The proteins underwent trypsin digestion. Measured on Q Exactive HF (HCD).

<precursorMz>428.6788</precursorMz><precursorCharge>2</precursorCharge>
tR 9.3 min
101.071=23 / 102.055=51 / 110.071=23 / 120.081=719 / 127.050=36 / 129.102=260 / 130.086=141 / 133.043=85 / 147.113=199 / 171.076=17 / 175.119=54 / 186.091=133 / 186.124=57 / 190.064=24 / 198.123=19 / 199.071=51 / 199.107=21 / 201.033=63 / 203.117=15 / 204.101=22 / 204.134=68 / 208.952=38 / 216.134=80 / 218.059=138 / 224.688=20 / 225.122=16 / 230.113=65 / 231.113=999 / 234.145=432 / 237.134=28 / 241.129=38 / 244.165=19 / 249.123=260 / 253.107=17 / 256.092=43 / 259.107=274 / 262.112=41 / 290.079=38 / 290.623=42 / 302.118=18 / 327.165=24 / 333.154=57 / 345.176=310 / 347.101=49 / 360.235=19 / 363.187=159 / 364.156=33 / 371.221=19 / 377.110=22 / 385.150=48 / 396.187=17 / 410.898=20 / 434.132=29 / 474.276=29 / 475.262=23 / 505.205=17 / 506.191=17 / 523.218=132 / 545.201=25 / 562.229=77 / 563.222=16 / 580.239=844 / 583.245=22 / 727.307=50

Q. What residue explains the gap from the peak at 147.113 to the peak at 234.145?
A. The difference is 87.032, which corresponds to serine (S), residue mass 87.032.

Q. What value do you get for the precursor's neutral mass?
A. The value is 855.343 Da, the product of (m/z − 1.00728) and 2.

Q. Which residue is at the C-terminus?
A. K = lysine.

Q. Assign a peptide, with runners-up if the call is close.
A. EFGC(cam)ESK
Estimated confidence: 99%

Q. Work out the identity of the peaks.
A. 147.113 = y1, 234.145 = y2, 363.187 = y3, 523.218 = y4, 262.112 = y4++, 580.239 = y5, 290.623 = y5++, 727.307 = y6, 364.156 = y6++, 129.102 = y1-H2O, 130.086 = y1-NH3, 216.134 = y2-H2O, 345.176 = y3-H2O, 505.205 = y4-H2O, 506.191 = y4-NH3, 253.107 = y4-H2O++, 562.229 = y5-H2O, 259.107 = b2-H2O, 102.055 = a1, 249.123 = a2, 190.064 = int(GC(cam)-CO), 218.059 = int(GC(cam)), 290.079 = int(C(cam)E), 347.101 = int(GC(cam)E), 377.110 = int(C(cam)ES), 434.132 = int(GC(cam)ES), 120.081 = imm F, 133.043 = imm C(cam)

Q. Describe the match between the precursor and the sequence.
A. The computed m/z is 428.6789; the error is therefore -0.3 ppm.

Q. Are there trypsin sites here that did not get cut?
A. No, none.

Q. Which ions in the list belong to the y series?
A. y1, y2, y3, y4, y5 and y6.

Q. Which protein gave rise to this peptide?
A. Probable ribose-5-phosphate isomerase 3, chloroplastic (RPI3, Q9S726, Arabidopsis thaliana), residues 201 to 207; the same sequence is also encoded elsewhere (other genes: 1).